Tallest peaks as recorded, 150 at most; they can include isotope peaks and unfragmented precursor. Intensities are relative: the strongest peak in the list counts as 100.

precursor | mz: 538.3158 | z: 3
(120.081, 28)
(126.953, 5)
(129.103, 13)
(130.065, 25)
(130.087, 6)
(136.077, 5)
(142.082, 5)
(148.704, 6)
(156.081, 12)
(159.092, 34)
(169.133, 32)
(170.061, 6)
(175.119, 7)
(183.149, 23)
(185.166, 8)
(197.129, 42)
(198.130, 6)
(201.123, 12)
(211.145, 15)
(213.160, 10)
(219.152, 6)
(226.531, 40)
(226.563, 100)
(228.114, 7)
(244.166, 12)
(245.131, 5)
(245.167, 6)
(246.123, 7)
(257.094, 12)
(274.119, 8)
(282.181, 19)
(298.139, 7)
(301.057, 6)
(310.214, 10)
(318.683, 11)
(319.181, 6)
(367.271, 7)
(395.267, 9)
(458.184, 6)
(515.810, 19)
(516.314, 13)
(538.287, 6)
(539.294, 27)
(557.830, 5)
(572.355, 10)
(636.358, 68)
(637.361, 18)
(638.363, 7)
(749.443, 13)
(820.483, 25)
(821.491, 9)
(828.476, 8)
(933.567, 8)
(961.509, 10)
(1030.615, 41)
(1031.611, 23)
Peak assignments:
Imm-W 159.092
y1 175.119
a2 246.123
b2 274.119
internal PIA 282.181
internal PVL 310.214
y5++ 318.683
y5++ iso1 319.181
internal LPIA 395.267
y9++ 515.810
y9++ iso1 516.314
y10++ 572.355
y5 636.358
y5 iso1 637.361
y5 iso2 638.363
y6 749.443
y7 820.483
y7 iso1 821.491
y8 933.567
y9 1030.615
y9 iso1 1031.611
Suggested sequence: WSPVLPIALPHQVR (confidence 99%)
Monoisotopic mass: 1611.9249 Da; Error: +0.4 ppm; Share of listed intensity explained: 41%; Cleavages seen: 8 of 13; Order not shown by the fragments: W1-S2, P3-V4, P10-V13

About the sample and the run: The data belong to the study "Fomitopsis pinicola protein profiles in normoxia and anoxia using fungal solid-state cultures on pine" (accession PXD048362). Sampled organism(s): Fomitopsis pinicola. Proteolytic enzyme: trypsin. Analysis was carried out on Orbitrap Exploris 480.